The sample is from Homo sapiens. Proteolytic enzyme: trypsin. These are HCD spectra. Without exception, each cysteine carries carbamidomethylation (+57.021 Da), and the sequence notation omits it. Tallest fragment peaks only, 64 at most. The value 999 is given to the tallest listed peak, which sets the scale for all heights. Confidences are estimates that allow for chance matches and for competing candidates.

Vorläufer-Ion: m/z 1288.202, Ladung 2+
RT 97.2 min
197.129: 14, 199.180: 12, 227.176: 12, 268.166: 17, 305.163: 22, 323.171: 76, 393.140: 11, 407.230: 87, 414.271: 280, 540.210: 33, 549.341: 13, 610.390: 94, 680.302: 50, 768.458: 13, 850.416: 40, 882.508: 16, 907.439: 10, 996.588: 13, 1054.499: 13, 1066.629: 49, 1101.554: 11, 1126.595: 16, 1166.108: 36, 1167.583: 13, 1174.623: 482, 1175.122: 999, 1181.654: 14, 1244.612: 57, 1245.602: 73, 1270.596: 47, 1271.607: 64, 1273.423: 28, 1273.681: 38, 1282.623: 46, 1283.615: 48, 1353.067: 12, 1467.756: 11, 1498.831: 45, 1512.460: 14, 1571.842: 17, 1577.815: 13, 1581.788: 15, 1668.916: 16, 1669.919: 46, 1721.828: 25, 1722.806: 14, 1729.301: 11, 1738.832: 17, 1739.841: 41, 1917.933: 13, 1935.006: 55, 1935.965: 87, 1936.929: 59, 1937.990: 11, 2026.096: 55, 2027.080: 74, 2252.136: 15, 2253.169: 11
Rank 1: IIPPQPMEGLGFLDALNSAPVPGIK selected as M+1 [0.90]
Modifications: none | Calculated mass: 2573.3927 Da | Bonds covered: 9 of 24 | Source protein: Serine/threonine-protein phosphatase 1 regulatory subunit 10 (PPP1R10, Q96QC0) | Protein's organism: Homo sapiens | Precursor neutral mass: 2574.389 Da (M+1 peak) | Order not shown by the fragments: P3-Q5, P6-L10, G11-L13, A15-L16, S18-A19, P20-V21, P22-K25
Labelled peaks:
mz,ion
1175.122,y23^2 isotope
1174.623,y23^2
414.271,y4
610.390,y6
323.171,PPQ internal
1066.629,y11
1498.831,y15
1166.108,y23-NH3^2
268.166,APV internal
882.508,y9
1181.654,y12
549.341,b5
768.458,y8
199.180,a2
227.176,b2